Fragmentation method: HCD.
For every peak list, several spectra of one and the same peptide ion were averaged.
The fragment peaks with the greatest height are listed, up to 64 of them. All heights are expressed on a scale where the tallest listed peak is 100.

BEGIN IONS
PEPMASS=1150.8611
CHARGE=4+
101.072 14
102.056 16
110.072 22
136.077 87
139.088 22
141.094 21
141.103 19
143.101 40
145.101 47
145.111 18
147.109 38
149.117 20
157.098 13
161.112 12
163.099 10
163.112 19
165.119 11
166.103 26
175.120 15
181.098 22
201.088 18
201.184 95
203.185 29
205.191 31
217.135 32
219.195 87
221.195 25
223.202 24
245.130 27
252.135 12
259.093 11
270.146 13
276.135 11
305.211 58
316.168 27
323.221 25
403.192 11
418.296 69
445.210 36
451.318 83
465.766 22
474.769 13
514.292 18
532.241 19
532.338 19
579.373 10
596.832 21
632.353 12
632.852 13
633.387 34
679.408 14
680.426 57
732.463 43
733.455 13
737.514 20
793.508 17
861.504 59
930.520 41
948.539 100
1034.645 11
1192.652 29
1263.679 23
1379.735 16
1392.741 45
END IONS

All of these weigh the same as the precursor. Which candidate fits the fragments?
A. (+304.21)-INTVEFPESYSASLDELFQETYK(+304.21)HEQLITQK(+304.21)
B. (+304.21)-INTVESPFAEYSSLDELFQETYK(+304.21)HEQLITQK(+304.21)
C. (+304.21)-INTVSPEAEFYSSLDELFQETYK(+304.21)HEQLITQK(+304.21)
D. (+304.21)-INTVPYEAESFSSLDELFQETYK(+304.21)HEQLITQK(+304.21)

Candidate B. A count of matched b and y ions gives 12 for A, 15 for B, 12 for C and 12 for D.

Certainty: confident
Peak annotations: immonium Q at 101.072, immonium E at 102.056, immonium H at 110.072, immonium Y at 136.077, internal AE at 201.088, internal PF-CO at 217.135, internal PF at 245.130, internal FQ at 276.135, intact tag at 305.211, internal PFA at 316.168, internal SPFA at 403.192, b1 at 418.296, internal PFAE at 445.210, y1 at 451.318, b2 at 532.338, y2 at 579.373, b3 at 633.387, y3 at 680.426, b4 at 732.463, b4 13C at 733.455, y4 at 793.508, b5 at 861.504, b6-H2O at 930.520, b6 at 948.539, y6 at 1034.645, b8 at 1192.652, b9 at 1263.679, y17++ at 1379.735, b10 at 1392.741